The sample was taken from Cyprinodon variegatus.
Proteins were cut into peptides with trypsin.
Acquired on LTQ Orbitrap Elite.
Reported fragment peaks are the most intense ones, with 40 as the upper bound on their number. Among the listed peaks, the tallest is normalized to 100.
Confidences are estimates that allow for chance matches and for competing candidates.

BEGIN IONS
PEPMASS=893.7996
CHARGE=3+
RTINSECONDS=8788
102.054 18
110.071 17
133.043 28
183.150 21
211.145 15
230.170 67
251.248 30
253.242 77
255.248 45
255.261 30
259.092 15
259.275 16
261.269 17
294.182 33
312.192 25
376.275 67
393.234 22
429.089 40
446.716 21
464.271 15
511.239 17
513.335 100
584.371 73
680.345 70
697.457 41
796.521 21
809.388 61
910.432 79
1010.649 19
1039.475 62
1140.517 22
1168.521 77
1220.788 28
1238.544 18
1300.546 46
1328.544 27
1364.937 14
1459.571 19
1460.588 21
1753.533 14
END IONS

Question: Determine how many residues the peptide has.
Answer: 19 residues in total.

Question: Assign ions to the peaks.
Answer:
513.335 → y2
910.432 → b6
1168.521 → b8
584.371 → y3
680.345 → b4
376.275 → y1
230.170 → tag ion
1039.475 → b7
809.388 → b5
1300.546 → a9
697.457 → y4
294.182 → int PLT-H2O
1220.788 → y9
133.043 → imm C(cam)
1328.544 → b9
312.192 → int PLT
1140.517 → a8
393.234 → b1
796.521 → y5
183.150 → int PL-CO
1010.649 → y7
102.054 → imm E
110.071 → imm H
259.092 → int EE
211.145 → int PL
464.271 → b2

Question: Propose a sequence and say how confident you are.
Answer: (tmt)-YATDETEEC(cam)MPLTIVLAHK(tmt) (0.99)

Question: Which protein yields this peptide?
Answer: S-adenosylmethionine synthase (A0A3Q2CIG5), residues 142 to 160; number of other genes with the same peptide: 1.